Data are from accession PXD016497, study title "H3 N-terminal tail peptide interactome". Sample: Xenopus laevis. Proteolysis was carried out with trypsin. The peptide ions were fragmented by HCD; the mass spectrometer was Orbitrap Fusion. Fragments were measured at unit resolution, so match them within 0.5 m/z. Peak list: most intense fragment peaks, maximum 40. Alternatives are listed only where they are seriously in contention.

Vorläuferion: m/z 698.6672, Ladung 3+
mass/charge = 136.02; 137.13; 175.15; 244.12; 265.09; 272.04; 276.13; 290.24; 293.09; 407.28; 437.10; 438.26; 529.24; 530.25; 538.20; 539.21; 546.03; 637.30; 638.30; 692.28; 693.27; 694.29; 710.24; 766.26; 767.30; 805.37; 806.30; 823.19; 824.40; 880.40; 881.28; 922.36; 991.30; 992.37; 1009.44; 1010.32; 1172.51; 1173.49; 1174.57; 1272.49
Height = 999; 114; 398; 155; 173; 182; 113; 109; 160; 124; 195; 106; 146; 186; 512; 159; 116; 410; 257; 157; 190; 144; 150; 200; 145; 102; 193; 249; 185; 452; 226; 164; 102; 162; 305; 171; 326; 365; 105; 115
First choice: QFVGDYLVYENEVTFDR (confidence 99%)
Formula: C96H136N22O31; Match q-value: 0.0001; Neutral mass: 2092.980 Da; Order taken from the database: Q1-F2, V3-Y6, L7-V8
Interpreted peaks: 136.02 [imm. Y] | 175.15 [y1] | 272.04 [y2-18] | 276.13 [b2] | 290.24 [y2] | 437.10 [y3] | 529.24 [b5-18] | 530.25 [b5-17] | 538.20 [y4] | 539.21 [y4 13C] | 637.30 [y5] | 692.28 [b6-18] | 693.27 [b6-17 or y11^2] | 710.24 [b6] | 766.26 [y6] | 805.37 [b7-18] | 806.30 [b7-17] | 880.40 [y7] | 881.28 [y7 13C] | 922.36 [b8] | 992.37 [y8-17] | 1009.44 [y8] | 1010.32 [y8 13C] | 1172.51 [y9]